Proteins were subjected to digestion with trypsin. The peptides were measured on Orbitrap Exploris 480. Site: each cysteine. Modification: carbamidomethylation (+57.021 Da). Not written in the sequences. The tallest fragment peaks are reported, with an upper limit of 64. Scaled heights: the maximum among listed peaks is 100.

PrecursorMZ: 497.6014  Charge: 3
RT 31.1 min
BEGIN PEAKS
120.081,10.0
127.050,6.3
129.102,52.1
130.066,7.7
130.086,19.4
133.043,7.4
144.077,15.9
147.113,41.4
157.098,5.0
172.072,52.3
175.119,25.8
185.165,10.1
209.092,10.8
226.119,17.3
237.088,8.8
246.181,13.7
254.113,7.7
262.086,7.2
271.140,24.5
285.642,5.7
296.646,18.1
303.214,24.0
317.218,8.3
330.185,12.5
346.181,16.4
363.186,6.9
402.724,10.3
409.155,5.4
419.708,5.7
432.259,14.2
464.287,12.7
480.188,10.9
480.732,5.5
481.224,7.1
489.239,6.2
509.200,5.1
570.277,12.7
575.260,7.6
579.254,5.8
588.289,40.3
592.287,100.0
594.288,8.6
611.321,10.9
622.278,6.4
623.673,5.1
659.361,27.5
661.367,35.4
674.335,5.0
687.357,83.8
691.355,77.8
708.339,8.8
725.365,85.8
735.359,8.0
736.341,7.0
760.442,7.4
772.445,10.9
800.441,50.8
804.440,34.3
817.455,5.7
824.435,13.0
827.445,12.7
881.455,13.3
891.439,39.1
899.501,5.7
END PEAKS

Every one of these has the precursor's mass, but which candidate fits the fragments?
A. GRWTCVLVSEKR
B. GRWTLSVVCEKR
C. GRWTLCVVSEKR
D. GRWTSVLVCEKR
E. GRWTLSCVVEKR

GRWTSVLVCEKR, labeled D. Totals of matched b and y ions: 3 for A, 9 for B, 3 for C, 13 for D and 4 for E.

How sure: secure
Interpreted peaks: y1 175.119, y2 303.214, y3 432.259, y4 592.287, y4^2 296.646, y5 691.355, y5^2 346.181, y6 804.440, y6^2 402.724, b5 588.289, b6 687.357, b7 800.441, b8 899.501, y4-NH3 575.260, y5-NH3 674.335, b5-H2O 570.277, b5-H2O^2 285.642, a6 659.361, a7 772.445, C(cam) immonium 133.043
Probably mixed in: NGVNM(+15.99)FAVK (2+, m/z 498.25): y1 147.113, b2 172.072, y2 246.181, b3 271.140, y3 317.218, y4 464.287, y5 611.321, y6 725.365, y7 824.435, y8 881.455